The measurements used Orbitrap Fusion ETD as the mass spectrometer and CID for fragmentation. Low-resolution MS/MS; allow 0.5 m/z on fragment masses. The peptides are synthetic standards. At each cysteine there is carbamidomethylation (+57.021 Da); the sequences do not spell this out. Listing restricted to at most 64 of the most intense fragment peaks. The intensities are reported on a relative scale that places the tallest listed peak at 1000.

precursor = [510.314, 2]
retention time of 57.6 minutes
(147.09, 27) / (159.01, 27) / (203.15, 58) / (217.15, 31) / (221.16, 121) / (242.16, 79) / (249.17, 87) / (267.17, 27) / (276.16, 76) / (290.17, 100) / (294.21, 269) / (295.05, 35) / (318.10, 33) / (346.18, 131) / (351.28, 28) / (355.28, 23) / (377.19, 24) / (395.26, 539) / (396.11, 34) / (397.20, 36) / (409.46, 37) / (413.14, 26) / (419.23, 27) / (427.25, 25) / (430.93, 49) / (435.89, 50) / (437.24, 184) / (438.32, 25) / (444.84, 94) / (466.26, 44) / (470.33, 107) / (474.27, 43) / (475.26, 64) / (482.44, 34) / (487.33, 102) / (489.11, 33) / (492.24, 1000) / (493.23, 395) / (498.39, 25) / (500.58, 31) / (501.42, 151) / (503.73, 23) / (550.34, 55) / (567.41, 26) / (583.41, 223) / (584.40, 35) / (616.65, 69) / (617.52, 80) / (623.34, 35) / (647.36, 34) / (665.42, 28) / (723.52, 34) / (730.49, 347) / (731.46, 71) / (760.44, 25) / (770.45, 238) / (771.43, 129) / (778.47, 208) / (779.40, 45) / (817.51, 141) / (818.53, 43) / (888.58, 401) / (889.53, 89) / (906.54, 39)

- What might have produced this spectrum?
  1. IKLDLFSAL (prob. 0.99)

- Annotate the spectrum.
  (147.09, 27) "unassigned" / (159.01, 27) "unassigned" / (203.15, 58) "y2" / (217.15, 31) "unassigned" / (221.16, 121) "unassigned" / (242.16, 79) "b2" / (249.17, 87) "unassigned" / (267.17, 27) "unassigned" / (276.16, 76) "unassigned" / (290.17, 100) "y3" / (294.21, 269) "unassigned" / (295.05, 35) "unassigned" / (318.10, 33) "unassigned" / (346.18, 131) "unassigned" / (351.28, 28) "unassigned" / (355.28, 23) "b3" / (377.19, 24) "unassigned" / (395.26, 539) "unassigned" / (396.11, 34) "unassigned" / (397.20, 36) "unassigned" / (409.46, 37) "unassigned" / (413.14, 26) "unassigned" / (419.23, 27) "y4-H2O" / (427.25, 25) "unassigned" / (430.93, 49) "unassigned" / (435.89, 50) "unassigned" / (437.24, 184) "y4" / (438.32, 25) "y4 isotope" / (444.84, 94) "b8++ or y8-H2O++" / (466.26, 44) "unassigned" / (470.33, 107) "b4" / (474.27, 43) "unassigned" / (475.26, 64) "unassigned" / (482.44, 34) "unassigned" / (487.33, 102) "unassigned" / (489.11, 33) "unassigned" / (492.24, 1000) "unassigned" / (493.23, 395) "unassigned" / (498.39, 25) "unassigned" / (500.58, 31) "unassigned" / (501.42, 151) "parent-H2O++" / (503.73, 23) "unassigned" / (550.34, 55) "y5" / (567.41, 26) "unassigned" / (583.41, 223) "b5" / (584.40, 35) "b5 isotope" / (616.65, 69) "unassigned" / (617.52, 80) "unassigned" / (623.34, 35) "unassigned" / (647.36, 34) "y6-H2O" / (665.42, 28) "y6" / (723.52, 34) "unassigned" / (730.49, 347) "b6" / (731.46, 71) "b6 isotope" / (760.44, 25) "y7-H2O" / (770.45, 238) "unassigned" / (771.43, 129) "unassigned" / (778.47, 208) "y7" / (779.40, 45) "y7 isotope" / (817.51, 141) "b7" / (818.53, 43) "b7 isotope" / (888.58, 401) "b8" / (889.53, 89) "unassigned" / (906.54, 39) "y8"